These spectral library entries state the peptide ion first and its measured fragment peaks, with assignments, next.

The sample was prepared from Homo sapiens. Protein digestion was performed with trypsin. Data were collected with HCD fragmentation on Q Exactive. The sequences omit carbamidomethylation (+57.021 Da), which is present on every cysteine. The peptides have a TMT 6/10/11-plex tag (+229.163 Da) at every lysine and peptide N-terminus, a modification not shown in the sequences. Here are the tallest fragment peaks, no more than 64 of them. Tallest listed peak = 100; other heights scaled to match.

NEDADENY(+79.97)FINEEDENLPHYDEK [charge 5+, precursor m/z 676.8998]
102.055 93 Imm-E
110.072 34 Imm-H
120.081 87 Imm-F
136.076 16 Imm-Y
159.092 13
166.061 15
181.061 11
185.056 12
199.071 6
207.124 11 int(PH-CO)
216.042 87 Imm-Y(ph)
216.098 11 int(EN-CO)
217.081 7 int(ED-CO)
226.082 29 int(EN-H2O)
227.066 12 int(ED-H2O)
230.170 31 tag ion
233.165 19
235.119 48 int(PH)
238.993 6
239.006 11
241.082 6
244.093 30 int(EN)
245.077 34 int(ED)
330.085 15 int(NY(+79.97)-CO)
344.213 32 b1
358.079 19 int(NY(+79.97))
359.119 22 int(DEN)
363.110 14
376.276 22 y1
425.729 15
445.261 7 a2
446.733 11
460.737 49 y5(2+)
465.730 13
469.111 22 int(ENY(+79.97)-H2O)
473.256 40 b2
487.122 7 int(ENY(+79.97))
489.243 7
505.148 12 int(NY(+79.97)F)
505.319 37 y2
509.263 47 y6(2+)
565.805 6 y7(2+)
566.306 12
570.273 7 b3-H2O
588.282 100 b3
618.285 17
618.786 22
620.344 41 y3
621.732 7
622.229 14
630.734 46
659.319 45 b4
678.838 6 y9-NH3(2+)
687.344 14 y9(2+)
744.862 27 y10(2+)
774.345 72 b5
783.408 69 y4
809.881 6
850.450 11
903.386 17 b6
920.464 19 y5
1017.427 18 b7
1017.516 65 y6
1260.451 13 b8
Confidence in the match: 99%